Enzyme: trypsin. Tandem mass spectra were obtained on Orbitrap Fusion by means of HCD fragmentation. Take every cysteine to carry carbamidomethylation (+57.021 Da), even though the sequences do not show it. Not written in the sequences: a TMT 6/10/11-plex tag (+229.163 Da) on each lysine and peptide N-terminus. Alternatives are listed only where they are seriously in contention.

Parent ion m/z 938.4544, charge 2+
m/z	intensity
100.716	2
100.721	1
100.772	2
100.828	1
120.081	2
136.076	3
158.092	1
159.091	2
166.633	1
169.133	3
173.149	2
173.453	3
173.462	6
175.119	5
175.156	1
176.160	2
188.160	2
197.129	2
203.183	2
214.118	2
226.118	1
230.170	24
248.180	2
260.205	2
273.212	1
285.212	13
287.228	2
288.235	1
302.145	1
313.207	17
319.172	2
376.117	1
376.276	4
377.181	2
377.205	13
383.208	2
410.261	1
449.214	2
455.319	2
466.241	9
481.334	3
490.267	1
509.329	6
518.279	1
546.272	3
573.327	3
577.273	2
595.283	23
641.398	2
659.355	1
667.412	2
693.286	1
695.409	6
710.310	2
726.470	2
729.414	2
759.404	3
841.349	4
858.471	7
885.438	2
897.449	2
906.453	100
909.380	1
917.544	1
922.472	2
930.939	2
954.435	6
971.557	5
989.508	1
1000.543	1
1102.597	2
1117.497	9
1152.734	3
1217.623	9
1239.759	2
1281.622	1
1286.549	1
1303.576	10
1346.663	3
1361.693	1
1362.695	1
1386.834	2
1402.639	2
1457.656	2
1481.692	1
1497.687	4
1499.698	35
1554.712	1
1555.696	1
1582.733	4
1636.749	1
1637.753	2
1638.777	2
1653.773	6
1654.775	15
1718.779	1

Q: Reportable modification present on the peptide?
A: Yes. Mods: oxidation on M1.

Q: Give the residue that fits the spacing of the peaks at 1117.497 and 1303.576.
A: The spacing of 186.079 matches tryptophan (W), whose residue mass is 186.079.

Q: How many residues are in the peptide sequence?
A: It has 13 residues.

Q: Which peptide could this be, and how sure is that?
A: M[Oxidation]PVWYIMDEFGSR (very strong, 99%)

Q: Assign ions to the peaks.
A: 175.119: y1+ +R; 319.172: y3+ +GS; 466.241: y4+ +F; 595.283: y5+ +E; 710.310: y6+ +D; 841.349: y7+ +M; 954.435: y8+ +I; 1117.497: y9+ +Y; 1303.576: y10+ +W; 1402.639: y11+ +V; 1499.698: y12+ +P; 377.205: b1+ +M[Oxidation]; 573.327: b3+ +PV; 759.404: b4+ +W; 922.472: b5+ +Y; 1281.622: b8+ +IMD; 158.092: y1-NH3+; 302.145: y3-NH3+; 449.214: y4-NH3+; 577.273: y5-H2O+; 693.286: y6-NH3+; 1286.549: y10-NH3+; 1481.692: y12-H2O+; 410.261: b2-CH4SO+; 509.329: b3-CH4SO+; 695.409: b4-CH4SO+; 858.471: b5-CH4SO+; 971.557: b6-CH4SO+; 1102.597: b7-CH4SO+; 1217.623: b8-CH4SO+; 1346.663: b9-CH4SO+; 906.453: precursor-CH4SO++; 376.117: internal-MDE; 383.208: internal-PVW; 546.272: internal-PVWY; 659.355: internal-PVWYI; 120.081: imm F; 136.076: imm Y; 159.091: imm W; 230.170: cleaved tag

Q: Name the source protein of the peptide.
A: Tubulin--tyrosine ligase-like protein 12 (TTLL12, Q14166), residues 188 to 200.

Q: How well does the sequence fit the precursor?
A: Since the calculated m/z is 938.4522, the error works out to +2.4 ppm.

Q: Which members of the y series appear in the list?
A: y1, y3, y4, y5, y6, y7, y8, y9, y10, y11 and y12.

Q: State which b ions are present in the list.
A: b1, b3, b4, b5 and b8.